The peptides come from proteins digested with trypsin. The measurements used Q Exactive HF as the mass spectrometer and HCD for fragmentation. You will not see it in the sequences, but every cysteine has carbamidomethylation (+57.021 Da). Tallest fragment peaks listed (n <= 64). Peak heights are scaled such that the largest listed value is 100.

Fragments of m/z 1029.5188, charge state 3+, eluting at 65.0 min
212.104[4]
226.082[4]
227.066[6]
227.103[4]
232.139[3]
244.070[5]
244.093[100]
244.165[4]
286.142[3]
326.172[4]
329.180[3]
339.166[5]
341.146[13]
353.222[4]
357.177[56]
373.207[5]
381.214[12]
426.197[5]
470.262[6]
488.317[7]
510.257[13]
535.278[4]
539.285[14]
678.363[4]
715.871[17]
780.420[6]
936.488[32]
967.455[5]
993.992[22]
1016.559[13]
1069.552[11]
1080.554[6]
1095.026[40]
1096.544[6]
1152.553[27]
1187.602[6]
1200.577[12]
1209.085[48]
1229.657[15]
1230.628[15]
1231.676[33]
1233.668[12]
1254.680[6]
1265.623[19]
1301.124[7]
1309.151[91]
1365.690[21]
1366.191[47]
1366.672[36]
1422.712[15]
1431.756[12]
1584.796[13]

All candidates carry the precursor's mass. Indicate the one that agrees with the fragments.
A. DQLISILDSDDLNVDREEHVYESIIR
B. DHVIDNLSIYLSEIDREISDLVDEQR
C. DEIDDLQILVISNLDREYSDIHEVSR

A; DQLISILDSDDLNVDREEHVYESIIR. The matched b and y ions number 15 for A, 0 for B and 1 for C.

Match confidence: 99%
Labelled peaks: 244.093 = b2 | 1309.151 = y22²⁺ | 357.177 = b3 | 1209.085 = y20²⁺ | 1366.191 = y23²⁺ iso1 | 1095.026 = y18²⁺ | 936.488 = y15²⁺ | 1152.553 = y19²⁺ | 993.992 = y16²⁺ | 1365.690 = y23²⁺ | 1265.623 = y21²⁺ | 715.871 = y11²⁺ | 539.285 = b5-H2O | 1016.559 = y8 | 1200.577 = y20-NH3²⁺ | 488.317 = y4 | 470.262 = b4 | 780.420 = y6 | 227.066 = b2-NH3 | 339.166 = b3-H2O | 226.082 = b2-H2O | 329.180 = a3